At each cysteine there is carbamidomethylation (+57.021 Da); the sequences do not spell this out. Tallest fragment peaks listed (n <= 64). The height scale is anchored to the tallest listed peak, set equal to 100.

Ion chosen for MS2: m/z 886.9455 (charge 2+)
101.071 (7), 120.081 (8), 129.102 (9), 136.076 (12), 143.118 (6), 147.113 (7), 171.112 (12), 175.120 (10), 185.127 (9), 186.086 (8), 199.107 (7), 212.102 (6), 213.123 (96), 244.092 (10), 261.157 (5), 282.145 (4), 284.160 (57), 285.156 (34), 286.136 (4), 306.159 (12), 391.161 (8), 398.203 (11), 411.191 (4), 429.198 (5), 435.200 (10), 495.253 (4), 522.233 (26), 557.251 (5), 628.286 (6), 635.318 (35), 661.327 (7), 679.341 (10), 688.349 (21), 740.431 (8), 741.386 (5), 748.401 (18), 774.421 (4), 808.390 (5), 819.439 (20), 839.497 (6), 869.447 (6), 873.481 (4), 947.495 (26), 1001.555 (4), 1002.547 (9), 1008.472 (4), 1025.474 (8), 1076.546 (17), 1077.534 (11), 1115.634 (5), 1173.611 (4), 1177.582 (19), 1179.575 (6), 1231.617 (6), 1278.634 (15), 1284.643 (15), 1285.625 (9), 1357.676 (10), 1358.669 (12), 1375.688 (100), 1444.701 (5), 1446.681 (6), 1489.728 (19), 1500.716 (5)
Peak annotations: 175.120 -> y1 | 306.159 -> y2 | 435.200 -> y3 | 522.233 -> y4 | 635.318 -> y5 | 748.401 -> y6 | 819.439 -> y7 | 947.495 -> y8 | 1076.546 -> y9 | 1177.582 -> y10 | 1278.634 -> y11 | 1375.688 -> y12 | 688.349 -> y12^2 | 1489.728 -> y13 | 213.123 -> b2 | 284.160 -> b3 | 398.203 -> b4 | 495.253 -> b5 | 1357.676 -> y12-H2O | 1358.669 -> y12-NH3 | 679.341 -> b7-H2O | 808.390 -> b8-H2O | 185.127 -> a2 | 143.118 -> internal-VA-CO | 171.112 -> internal-VA | 186.086 -> internal-AN | 199.107 -> internal-PT | 212.102 -> internal-NP | 285.156 -> internal-VAN | 429.198 -> internal-PTTE | 557.251 -> internal-PTTEQ | 101.071 -> Q immonium
Best hit: [Acetyl]-AVANPTTEQAILSEMR
Certainty: 99%
Modified residues: acetylation on the N-terminus
Precursor error: -0.6 ppm
Explained intensity: 75%

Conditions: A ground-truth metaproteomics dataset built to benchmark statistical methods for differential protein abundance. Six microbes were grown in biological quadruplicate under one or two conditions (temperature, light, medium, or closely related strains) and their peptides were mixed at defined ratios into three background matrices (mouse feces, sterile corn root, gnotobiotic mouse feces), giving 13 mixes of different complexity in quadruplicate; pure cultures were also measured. Digest: trypsin. Fragmentation: HCD; instrument: Orbitrap Exploris 480.